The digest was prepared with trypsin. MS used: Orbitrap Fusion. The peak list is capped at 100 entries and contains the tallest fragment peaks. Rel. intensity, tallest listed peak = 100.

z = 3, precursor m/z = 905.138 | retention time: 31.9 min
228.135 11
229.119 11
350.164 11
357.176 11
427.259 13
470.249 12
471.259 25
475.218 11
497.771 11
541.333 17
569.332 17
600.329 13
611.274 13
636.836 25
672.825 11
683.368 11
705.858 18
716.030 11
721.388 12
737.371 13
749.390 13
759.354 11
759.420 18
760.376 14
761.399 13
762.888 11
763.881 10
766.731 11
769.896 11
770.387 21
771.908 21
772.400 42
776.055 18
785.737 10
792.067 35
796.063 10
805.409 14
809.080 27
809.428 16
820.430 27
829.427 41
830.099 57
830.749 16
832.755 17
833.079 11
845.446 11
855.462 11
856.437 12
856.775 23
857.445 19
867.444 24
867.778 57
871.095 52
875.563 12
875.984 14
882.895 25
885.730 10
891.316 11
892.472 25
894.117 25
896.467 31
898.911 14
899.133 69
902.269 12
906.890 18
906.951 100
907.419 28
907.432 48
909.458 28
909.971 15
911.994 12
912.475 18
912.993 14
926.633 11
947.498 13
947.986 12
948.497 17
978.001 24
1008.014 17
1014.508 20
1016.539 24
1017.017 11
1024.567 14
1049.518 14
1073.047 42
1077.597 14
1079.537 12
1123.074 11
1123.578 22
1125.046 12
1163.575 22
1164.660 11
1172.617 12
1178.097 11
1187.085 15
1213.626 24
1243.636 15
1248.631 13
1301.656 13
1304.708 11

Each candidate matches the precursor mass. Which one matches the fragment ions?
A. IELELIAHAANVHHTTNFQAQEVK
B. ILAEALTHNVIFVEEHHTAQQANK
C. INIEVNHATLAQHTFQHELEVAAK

The answer is C. b and y ions with a match: 1 for A, 2 for B and 20 for C.

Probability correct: 99%
Fragment matches: b2 (228.135), int(NIE) (357.176), a5 (541.333), b5 (569.332), y11 2+ (636.836), b6 (683.368), b13 2+ (721.388), y7 (759.420), y13-H2O 2+ (760.376), b14-H2O 2+ (762.888), b14 2+ (771.908), b7 (820.430), y22 3+ (829.427), b15 2+ (845.446), y23 3+ (867.444), y23 3+ iso1 (867.778), y8 (896.467), precursor-H2O 3+ (899.133), b16 2+ (909.458), y16 2+ (911.994), y17 2+ (947.498), b17 2+ (978.001), y19 2+ (1073.047), b20 2+ (1163.575), y21-H2O 2+ (1178.097), y21 2+ (1187.085), y22 2+ (1243.636), b22 2+ (1248.631), b12 (1304.708)